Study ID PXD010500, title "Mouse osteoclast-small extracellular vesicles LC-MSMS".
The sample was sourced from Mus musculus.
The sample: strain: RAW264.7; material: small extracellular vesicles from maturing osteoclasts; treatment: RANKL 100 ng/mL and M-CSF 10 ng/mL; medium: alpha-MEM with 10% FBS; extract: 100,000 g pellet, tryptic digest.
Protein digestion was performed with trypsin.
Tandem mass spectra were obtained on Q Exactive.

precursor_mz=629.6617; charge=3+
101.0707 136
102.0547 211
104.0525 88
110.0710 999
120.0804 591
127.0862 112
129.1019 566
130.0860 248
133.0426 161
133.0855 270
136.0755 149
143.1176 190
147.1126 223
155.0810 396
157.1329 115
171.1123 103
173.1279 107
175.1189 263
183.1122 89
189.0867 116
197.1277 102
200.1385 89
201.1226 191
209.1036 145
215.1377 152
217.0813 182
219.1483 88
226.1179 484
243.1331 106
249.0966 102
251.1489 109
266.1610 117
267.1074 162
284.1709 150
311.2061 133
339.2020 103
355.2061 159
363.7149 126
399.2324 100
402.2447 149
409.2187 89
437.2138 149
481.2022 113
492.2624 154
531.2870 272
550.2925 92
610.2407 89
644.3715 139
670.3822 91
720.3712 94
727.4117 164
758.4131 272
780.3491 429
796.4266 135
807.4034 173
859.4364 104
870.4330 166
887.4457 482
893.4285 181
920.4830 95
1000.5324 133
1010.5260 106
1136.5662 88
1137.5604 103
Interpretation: RLELGTGC(+57.02)LENLENLR
Posterior probability: 99%
Chemical formula: C78H135N25O27S
Precursor error: -2.5 ppm
Share of listed intensity explained: 25%
Cleavages seen: 10 of 15
Order not fixed by the main ion series: R1-E3, L4-T6, N14-L15
Marked peaks:
- b8, 887.4457
- y4, 531.2870
- y6, 758.4131
- y1, 175.1189
- immonium E, 102.0547
- y7-NH3, 870.4330
- b7, 727.4117
- immonium C(cam), 133.0426
- b7-H2O++, 355.2061
- b9-NH3++, 492.2624
- y3, 402.2447
- y5, 644.3715
- b9, 1000.5324
- b2-NH3++, 127.0862
- b3, 399.2324
- b6, 670.3822